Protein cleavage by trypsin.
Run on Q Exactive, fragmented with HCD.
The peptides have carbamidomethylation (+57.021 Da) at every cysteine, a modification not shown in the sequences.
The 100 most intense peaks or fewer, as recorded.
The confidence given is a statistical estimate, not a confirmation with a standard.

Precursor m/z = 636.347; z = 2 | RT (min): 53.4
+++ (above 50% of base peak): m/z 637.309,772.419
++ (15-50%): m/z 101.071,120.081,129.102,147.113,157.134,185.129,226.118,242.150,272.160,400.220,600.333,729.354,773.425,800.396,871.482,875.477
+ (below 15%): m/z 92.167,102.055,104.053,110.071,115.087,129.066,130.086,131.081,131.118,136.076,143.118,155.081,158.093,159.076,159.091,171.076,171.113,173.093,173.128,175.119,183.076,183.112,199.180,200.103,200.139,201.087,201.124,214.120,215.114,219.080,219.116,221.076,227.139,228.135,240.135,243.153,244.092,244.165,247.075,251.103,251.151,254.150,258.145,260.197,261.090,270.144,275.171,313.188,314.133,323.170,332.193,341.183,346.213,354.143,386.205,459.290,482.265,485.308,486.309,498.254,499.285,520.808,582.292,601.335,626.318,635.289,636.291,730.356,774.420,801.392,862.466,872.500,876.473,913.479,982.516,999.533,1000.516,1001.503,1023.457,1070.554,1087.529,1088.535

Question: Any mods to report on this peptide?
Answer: The answer is no.

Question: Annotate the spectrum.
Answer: imm(F) (120.081), y1-H2O (129.102), y1-NH3 (130.086), imm(Y) (136.076), y1 (147.113), a2 (157.134), b2 (185.129), y2-H2O (200.139), y2-NH3 (201.124), a3 (244.165), b3-H2O (254.150), b3 (272.160), y3 (332.193), b4-H2O (341.183), y5 (582.292), y6 (729.354), y6 isotope (730.356), y7 (800.396), y7 isotope (801.392), y8 (913.479), y9 (1000.516), y10 (1087.529), y10 isotope (1088.535)

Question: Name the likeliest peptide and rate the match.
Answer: LASSIAFSYNAK (strong)
Probable co-eluting peptide: SAIQVPTDLAQK/2 at m/z 635.86, with b2 (159.076), y2 (275.171), b4 (400.220), y4 (459.290), b5 (499.285), y7 (772.419)